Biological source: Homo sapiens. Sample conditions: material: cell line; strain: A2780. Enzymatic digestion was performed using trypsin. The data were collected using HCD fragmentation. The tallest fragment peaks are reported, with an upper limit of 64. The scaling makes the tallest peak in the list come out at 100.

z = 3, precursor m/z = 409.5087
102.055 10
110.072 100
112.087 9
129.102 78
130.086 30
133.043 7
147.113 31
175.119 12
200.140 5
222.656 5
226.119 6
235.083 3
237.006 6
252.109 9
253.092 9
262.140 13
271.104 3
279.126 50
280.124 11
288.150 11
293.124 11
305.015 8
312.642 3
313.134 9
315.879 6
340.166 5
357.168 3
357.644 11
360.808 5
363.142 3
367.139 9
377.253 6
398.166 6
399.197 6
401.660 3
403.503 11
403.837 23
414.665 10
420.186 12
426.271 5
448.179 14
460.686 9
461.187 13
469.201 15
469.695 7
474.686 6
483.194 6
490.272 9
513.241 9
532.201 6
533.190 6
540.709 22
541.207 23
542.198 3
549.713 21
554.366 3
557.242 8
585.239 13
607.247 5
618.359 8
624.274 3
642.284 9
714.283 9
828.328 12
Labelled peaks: 102.055 (Imm-E); 110.072 (Imm-H); 112.087 (Imm-R-NH3); 129.102 (y1-H2O); 130.086 (y1-NH3); 133.043 (Imm-C(cam)); 147.113 (y1); 252.109 (NH internal); 253.092 (HD internal); 262.140 (y2); 288.150 (b2); 293.124 (b4(2+)); 312.642 (y5-H2O(2+)); 313.134 (y5-NH3(2+)); 357.644 (b5(2+)); 367.139 (NHD internal); 399.197 (y3); 403.503 (parent-H2O(3+)); 403.837 (parent-NH3(3+)); 414.665 (b6(2+)); 420.186 (a3); 448.179 (b3); 461.187 (y7-H2O(2+)); 474.686 (b7-NH3(2+)); 483.194 (b7(2+)); 513.241 (y4); 532.201 (b8-NH3(2+)); 540.709 (b8(2+)); 541.207 (b8(2+)+i); 557.242 (a4); 585.239 (b4); 624.274 (y5-H2O); 642.284 (y5); 714.283 (b5); 828.328 (b6)
Matches:
#1 RMC(cam)HENHDK (0.99)
Modifications: carbamidomethylation on C3 | Precursor mass error: -3.1 ppm | Explained intensity: 71% | Bonds covered: 7 of 8